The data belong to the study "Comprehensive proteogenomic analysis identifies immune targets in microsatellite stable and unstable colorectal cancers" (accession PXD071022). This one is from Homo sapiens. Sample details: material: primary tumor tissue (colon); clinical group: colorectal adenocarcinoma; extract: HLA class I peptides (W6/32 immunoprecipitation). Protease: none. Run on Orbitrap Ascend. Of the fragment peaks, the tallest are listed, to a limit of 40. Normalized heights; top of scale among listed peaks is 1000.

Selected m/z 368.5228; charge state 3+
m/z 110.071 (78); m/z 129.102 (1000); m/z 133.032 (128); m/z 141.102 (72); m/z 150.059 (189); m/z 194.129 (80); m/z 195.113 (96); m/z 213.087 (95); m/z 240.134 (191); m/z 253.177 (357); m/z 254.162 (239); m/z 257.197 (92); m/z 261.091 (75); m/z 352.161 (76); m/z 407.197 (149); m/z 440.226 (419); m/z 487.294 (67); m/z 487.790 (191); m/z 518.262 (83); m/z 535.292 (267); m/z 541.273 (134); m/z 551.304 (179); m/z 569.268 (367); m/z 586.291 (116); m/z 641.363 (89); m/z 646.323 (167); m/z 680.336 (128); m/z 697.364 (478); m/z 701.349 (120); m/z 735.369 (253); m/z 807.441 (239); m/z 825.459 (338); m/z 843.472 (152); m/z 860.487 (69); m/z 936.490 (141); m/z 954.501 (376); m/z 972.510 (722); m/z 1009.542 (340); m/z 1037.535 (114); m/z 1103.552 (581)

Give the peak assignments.
precursor 1103.552, b6 697.364, b4 440.226, b8 954.501, b5 569.268, b7 825.459, y4 535.292, y6 735.369, b2 254.162, b7-H2O 807.441, y1 150.059, y5-H2O 646.323, y3 407.197, b8-H2O 936.490, a5 541.273, b6-NH3 680.336, internal PD 213.087, internal KK 257.197, y4-NH3 518.262, b3-NH3 352.161, y2-H2O 261.091

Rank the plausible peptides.
RPDAEKKEM, 99%

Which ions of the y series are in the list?
y1, y3, y4 and y6.

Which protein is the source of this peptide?
Actin-related protein 2/3 complex subunit 2 (ARPC2, O15144), residues 281 to 289.

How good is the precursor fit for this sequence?
Calculated m/z 368.5220 implies an error of +2.2 ppm.